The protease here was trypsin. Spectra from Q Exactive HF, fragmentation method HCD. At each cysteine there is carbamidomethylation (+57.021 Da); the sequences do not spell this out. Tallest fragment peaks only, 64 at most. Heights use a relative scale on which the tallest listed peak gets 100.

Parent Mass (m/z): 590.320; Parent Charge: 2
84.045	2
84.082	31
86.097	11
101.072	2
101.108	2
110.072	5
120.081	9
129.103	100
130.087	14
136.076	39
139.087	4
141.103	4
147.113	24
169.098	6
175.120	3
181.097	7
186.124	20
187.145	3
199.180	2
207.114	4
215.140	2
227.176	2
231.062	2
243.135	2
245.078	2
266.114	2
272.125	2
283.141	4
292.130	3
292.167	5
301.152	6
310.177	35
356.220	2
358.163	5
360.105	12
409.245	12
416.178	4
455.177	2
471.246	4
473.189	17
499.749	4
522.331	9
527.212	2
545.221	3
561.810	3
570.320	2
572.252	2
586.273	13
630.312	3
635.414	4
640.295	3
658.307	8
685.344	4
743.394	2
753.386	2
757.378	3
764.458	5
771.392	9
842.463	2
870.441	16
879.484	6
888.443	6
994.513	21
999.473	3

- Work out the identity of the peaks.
  - imm(E-H2O), 84.045
- imm(K-NH3), 84.082
- imm(L/I), 86.097
- imm(K), 101.108
- y1-H2O, 129.103
- y1-NH3, 130.087
- imm(Y), 136.076
- y1, 147.113
- b2-NH3, 169.098
- b2, 186.124
- int IL-CO, 199.180
- int EI-CO, 215.140
- int IL, 227.176
- int DN[Deamidated], 231.062
- int EI, 243.135
- int N[Deamidated]E, 245.078
- b3-H2O, 283.141
- y2-H2O, 292.167
- b3, 301.152
- y2, 310.177
- int EIL, 356.220
- int N[Deamidated]EI, 358.163
- int DN[Deamidated]E, 360.105
- y3, 409.245
- b4, 416.178
- int N[Deamidated]EIL, 471.246
- int DN[Deamidated]EI, 473.189
- y4, 522.331
- b5-H2O, 527.212
- b5, 545.221
- y9++, 561.810
- a6, 630.312
- y5, 635.414
- b6-H2O, 640.295
- b6, 658.307
- a7, 743.394
- b7-H2O, 753.386
- y6, 764.458
- b7, 771.392
- y7, 879.484
- y8, 994.513

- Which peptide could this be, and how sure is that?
  GKDN[Deamidated]EILVYK
Probability: 99%

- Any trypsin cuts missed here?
  Yes; the enzyme missed 1, after K2.

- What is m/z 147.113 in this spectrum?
  The ion at m/z 147.113 is y1, corresponding to the last residue (K), charge 1+.

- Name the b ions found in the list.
  b2, b3, b4, b5, b6 and b7.